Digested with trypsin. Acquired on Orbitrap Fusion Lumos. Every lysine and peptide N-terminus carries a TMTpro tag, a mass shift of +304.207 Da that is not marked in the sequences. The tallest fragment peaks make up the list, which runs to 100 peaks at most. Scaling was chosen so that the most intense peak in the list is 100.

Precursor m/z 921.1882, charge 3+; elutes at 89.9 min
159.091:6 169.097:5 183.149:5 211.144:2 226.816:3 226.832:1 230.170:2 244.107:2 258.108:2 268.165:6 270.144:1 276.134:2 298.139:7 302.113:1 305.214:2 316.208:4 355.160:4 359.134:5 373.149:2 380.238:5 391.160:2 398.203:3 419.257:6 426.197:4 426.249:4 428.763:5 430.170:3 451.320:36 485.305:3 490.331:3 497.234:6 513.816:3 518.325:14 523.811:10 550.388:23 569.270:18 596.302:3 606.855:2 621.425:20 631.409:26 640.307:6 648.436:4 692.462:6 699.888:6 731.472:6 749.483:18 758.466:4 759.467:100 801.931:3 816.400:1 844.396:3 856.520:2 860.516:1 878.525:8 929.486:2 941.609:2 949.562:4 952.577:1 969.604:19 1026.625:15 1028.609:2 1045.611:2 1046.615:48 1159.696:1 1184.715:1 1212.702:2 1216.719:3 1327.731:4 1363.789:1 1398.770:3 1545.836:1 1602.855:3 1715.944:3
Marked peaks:
451.320: y1+
550.388: y2+
621.425: y3+
692.462: y4+
749.483: y5+
878.525: y6+
949.562: y7+
1046.615: y8+
523.811: y8++
1159.696: y9+
1216.719: y10+
1363.789: y11+
419.257: b1+
518.325: b2+
631.409: b3+
759.467: b4+
856.520: b5+
969.604: b6+
1026.625: b7+
1212.702: b8+
1327.731: b9+
1398.770: b10+
1545.836: b11+
1602.855: b12+
1715.944: b13+
860.516: y6-H2O+
1028.609: y8-H2O+
952.577: b6-NH3+
490.331: a2+
731.472: a4+
941.609: a6+
1184.715: a8+
169.097: int. PA
183.149: int. PI-CO
211.144: int. PI
244.107: int. GW
258.108: int. AEG
268.165: int. PIG
276.134: int. AFG
298.139: int. PAE
302.113: int. WD
355.160: int. PAEG
359.134: int. GWD
373.149: int. WDA
391.160: int. DAFG
426.197: int. PAEGA
430.170: int. GWDA
497.234: int. PAEGAA
569.270: int. PIGWD
640.307: int. PIGWDA
159.091: immonium W
305.214: cleaved tag
ID: NVLQPIGWDAFGLPAEGAAVK (prob. 0.99)
Theoretical neutral mass: 2760.5460 Da; Precursor mass error: -1.2 ppm; Matched intensity: 89%; Bond coverage: 20 of 20; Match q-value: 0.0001; Measured neutral mass: 2760.543 Da; Order taken from the database: none